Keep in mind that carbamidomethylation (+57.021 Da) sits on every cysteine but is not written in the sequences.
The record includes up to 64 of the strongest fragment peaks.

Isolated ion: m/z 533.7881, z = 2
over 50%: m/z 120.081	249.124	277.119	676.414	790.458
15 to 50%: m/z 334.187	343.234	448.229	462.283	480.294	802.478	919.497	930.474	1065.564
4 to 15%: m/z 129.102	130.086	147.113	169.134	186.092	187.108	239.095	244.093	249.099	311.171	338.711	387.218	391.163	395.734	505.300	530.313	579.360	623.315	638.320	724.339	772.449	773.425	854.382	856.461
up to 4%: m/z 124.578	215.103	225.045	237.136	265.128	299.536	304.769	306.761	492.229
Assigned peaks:
y(1): 147.113
y(3): 343.234
y(4): 480.294
y(5): 579.360
y(6): 676.414
y(6)++: 338.711
y(7): 790.458
y(7)++: 395.734
y(8): 919.497
b(2): 277.119
b(3): 391.163
b(6): 724.339
y(1)-H2O: 129.102
y(1)-NH3: 130.086
y(4)-H2O: 462.283
y(7)-NH3: 773.425
y(7)-NH3++: 387.218
a(2): 249.124
internal VH: 237.136
internal EN: 244.093
internal NPV: 311.171
internal PVH: 334.187
internal NPVH: 448.229
internal PVHPV: 530.313
imm(F): 120.081
Leading candidate: FENPVHPVK - 0.99
Modifications: none
Calculated monoisotopic mass: 1065.5607 Da
Precursor error: +0.9 ppm
Cleavages seen: 7 of 8
Order taken from the database: P7-V8

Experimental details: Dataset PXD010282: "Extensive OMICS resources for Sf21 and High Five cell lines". Species in the dataset: Spodoptera frugiperda and Trichoplusia ni. Sample details: strain: High Five; material: cells; extract: tryptic peptides, high pH reversed-phase prefractionated; method: MaxQuant Andromeda peak list, HCD FTMS. Protein cleavage by trypsin. Processing: isotope clusters collapsed and converted to charge 1; other peaks left as measured.